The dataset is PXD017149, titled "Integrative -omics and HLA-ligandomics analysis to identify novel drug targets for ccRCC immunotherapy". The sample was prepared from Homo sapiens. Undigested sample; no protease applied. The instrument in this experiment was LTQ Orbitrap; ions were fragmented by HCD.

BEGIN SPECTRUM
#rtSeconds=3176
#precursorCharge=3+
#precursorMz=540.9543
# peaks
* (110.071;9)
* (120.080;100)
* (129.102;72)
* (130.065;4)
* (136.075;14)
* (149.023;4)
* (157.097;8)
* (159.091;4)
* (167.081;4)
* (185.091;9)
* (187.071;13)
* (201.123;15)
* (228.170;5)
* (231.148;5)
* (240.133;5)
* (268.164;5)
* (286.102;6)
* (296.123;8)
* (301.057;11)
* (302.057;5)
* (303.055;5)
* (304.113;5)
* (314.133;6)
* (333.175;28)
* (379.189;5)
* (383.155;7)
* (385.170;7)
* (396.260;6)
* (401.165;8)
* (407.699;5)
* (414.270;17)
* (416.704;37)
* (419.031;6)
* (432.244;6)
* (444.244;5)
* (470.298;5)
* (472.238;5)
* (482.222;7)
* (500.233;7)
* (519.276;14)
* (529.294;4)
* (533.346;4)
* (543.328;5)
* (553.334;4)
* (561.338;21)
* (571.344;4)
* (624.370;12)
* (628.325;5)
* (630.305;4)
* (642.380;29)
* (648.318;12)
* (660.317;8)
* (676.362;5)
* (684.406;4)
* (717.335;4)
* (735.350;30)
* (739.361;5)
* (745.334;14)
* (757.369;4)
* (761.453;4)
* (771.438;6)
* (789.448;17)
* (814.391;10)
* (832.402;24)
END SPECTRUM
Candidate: DIKLTAFPSESVKEG
Chance of being right: 99%
Intensity explained: 65%; Bonds covered: 9 of 14; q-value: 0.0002; Source protein: Vascular cell adhesion protein 1 (VCAM1, P19320); Protein's organism: Homo sapiens
Peak identities: 120.080 is F immonium | 416.704 is y8^2+ | 735.350 is y7 | 642.380 is b6 | 333.175 is y3 | 832.402 is y8 | 789.448 is b7 | 414.270 is KLTA internal | 201.123 is a2 | 519.276 is y5 | 187.071 is y2-18 | 624.370 is b6-18 | 648.318 is y6 | 814.391 is y8-18 | 185.091 is PS internal | 401.165 is PSES internal | 157.097 is PS-28 internal | 296.123 is PSE-18 internal | 500.233 is PSESV internal | 432.244 is y4 | 314.133 is PSE internal | 286.102 is SES-18 internal | 771.438 is b7-18 | 407.699 is y8-18^2+ | 304.113 is SES internal | 444.244 is ESVK internal | 228.170 is VK internal | 470.298 is b4 | 628.325 is PSESVK internal | 717.335 is y7-18 | 761.453 is a7 | 630.305 is y6-18 | 553.334 is b5-18 | 167.081 is PS-18 internal | 571.344 is b5